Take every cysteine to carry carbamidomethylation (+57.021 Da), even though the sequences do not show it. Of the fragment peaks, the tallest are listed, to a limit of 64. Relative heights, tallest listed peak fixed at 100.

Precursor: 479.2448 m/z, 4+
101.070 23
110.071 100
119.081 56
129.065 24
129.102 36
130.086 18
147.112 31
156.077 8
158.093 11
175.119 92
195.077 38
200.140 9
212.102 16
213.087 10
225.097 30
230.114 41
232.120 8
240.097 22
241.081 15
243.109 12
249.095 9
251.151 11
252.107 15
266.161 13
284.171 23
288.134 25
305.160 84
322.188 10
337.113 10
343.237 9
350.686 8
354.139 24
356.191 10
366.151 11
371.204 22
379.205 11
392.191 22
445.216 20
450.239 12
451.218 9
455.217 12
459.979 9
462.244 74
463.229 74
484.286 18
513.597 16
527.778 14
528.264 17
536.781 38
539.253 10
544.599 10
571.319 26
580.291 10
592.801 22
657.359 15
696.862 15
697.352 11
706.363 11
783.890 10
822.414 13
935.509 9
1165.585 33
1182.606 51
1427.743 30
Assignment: TQEQNIQHLNHSLSHK (confidence 99%)
Modifications: none; Formula: C80H128N28O27; Precursor error: -0.1 ppm; Intensity explained: 38%; Bond coverage: 11 of 15; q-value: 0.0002; Order taken from the database: T1-Q2, E3-Q4, I6-Q7, N10-H11
What each peak is: 101.070 = Imm-Q | 110.071 = Imm-H | 129.102 = y1-H2O | 130.086 = y1-NH3 | 147.112 = y1 | 212.102 = b2-H2O | 213.087 = b2-NH3 | 230.114 = b2 | 266.161 = y2-H2O | 284.171 = y2 | 356.191 = internal-QNI | 371.204 = y3 | 484.286 = y4 | 527.778 = y9-H2O++ | 528.264 = y9-NH3++ | 536.781 = y9++ | 571.319 = y5 | 657.359 = y11++ | 822.414 = y7 | 935.509 = y8 | 1182.606 = y10-H2O | 1427.743 = y12

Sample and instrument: Conditions of this sample: material: cells. The protein sample was treated with trypsin for digestion. Which instrument? Orbitrap Fusion Lumos.